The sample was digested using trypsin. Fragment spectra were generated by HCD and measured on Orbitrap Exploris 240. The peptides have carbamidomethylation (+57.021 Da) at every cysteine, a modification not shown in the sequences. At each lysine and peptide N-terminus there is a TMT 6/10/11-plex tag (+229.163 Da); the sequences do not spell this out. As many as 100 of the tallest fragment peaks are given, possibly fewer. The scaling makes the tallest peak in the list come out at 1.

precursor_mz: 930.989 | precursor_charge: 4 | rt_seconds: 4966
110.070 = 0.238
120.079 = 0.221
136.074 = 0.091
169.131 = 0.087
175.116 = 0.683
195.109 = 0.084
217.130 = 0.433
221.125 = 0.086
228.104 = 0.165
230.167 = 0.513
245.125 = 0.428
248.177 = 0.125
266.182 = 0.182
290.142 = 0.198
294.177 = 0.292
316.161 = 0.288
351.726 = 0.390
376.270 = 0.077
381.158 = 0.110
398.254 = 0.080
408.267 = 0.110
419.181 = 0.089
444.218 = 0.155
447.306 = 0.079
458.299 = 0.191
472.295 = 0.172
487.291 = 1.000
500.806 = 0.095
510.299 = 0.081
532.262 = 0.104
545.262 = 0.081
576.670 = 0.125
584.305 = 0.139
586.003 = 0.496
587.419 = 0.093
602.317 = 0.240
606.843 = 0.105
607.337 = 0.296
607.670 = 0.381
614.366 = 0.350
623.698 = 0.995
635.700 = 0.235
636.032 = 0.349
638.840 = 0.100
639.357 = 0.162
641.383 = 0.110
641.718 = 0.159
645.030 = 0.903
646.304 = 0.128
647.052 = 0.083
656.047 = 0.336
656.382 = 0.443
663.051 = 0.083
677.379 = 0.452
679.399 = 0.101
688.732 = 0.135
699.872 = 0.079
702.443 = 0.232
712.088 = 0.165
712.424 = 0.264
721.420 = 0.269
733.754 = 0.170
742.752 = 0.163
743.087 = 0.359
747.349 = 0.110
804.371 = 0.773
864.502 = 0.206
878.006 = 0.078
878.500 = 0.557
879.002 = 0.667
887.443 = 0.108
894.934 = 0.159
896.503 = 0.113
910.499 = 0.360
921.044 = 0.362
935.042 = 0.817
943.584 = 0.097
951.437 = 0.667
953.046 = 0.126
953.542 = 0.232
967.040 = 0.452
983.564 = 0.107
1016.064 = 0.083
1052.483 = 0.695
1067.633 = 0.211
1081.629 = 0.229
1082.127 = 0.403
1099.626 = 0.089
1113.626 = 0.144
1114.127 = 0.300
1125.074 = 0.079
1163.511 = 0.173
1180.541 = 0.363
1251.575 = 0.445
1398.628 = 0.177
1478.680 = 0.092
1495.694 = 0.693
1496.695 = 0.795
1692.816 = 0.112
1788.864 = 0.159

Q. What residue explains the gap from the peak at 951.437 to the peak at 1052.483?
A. The gap equals 101.046 and corresponds to threonine (T), which has a residue mass of 101.048.

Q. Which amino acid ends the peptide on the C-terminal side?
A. R (arginine).

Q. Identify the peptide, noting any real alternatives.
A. KDLQGM(+15.99)EGEKLPPVPFAQTFGTNLEDR (confidence 0.99)

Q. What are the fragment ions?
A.
  175.116 y1
  290.142 y2
  419.181 y3
  532.262 y4
  646.304 y5
  747.349 y6
  804.371 y7
  951.437 y8
  1052.483 y9
  1180.541 y10
  1251.575 y11
  1495.694 y13
  1788.864 y16
  894.934 y16++
  587.419 b1
  702.443 b2
  351.726 b2++
  408.267 b3++
  943.584 b4
  472.295 b4++
  500.806 b5++
  638.840 b7++
  910.499 b10++
  607.337 b10+++
  967.040 b11++
  645.030 b11+++
  677.379 b12+++
  1113.626 b14++
  742.752 b14+++
  1163.511 y10-NH3
  1478.680 y13-NH3
  294.177 PPV internal
  316.161 PFA internal
  444.218 PFAQ internal
  545.262 PFAQT internal
  120.079 F immonium
  230.167 whole tag
  607.670 b10+++ 13C
  743.087 b14+++ 13C
  1114.127 b14++ 13C
  1496.695 y13 13C

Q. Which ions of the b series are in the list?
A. b1, b2, b3, b4, b5, b7, b10, b11, b12 and b14.

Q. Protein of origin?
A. Microtubule-associated protein 2 (Map2, P20357), residues 209 to 235.